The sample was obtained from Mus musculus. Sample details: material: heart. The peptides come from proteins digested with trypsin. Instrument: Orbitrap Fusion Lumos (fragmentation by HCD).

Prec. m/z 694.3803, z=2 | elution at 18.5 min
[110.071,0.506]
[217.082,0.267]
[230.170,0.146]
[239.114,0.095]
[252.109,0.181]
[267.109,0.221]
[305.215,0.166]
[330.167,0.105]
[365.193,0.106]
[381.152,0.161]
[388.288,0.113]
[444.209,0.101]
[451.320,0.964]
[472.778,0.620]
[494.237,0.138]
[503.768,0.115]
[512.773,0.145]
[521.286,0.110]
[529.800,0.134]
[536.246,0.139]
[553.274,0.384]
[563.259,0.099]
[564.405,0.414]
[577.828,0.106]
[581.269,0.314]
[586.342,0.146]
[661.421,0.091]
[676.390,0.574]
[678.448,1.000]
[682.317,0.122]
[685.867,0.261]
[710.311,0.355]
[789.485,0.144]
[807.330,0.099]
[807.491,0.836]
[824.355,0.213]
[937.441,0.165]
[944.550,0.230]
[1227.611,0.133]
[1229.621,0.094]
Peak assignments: imm. H = 110.071, b2 = 217.082, internal-HE-CO = 239.114, internal-NH = 252.109, internal-HE = 267.109, whole tag = 305.215, b3 = 330.167, internal-LNH = 365.193, internal-NHE = 381.152, b4 = 444.209, y1 = 451.320, y5++ = 472.778, internal-LNHE = 494.237, y6-NH3++ = 521.286, y6++ = 529.800, a5 = 553.274, b5-H2O = 563.259, y2 = 564.405, y7-NH3++ = 577.828, b5 = 581.269, y7++ = 586.342, y3-NH3 = 661.421, y3 = 678.448, a6 = 682.317, precursor-NH3++ = 685.867, b6 = 710.311, y4-H2O = 789.485, b7-NH3 = 807.330, y4 = 807.491, b7 = 824.355, b8 = 937.441, y5 = 944.550
Hits:
* TDLNHENLK(+304.21), 99%
Mods: a TMTpro tag on K9; Formula: C53[13C]7H99N15[15N]2O20; Mass error: +2.4 ppm; Organism: Mus musculus; Neutral mass: 1386.746 Da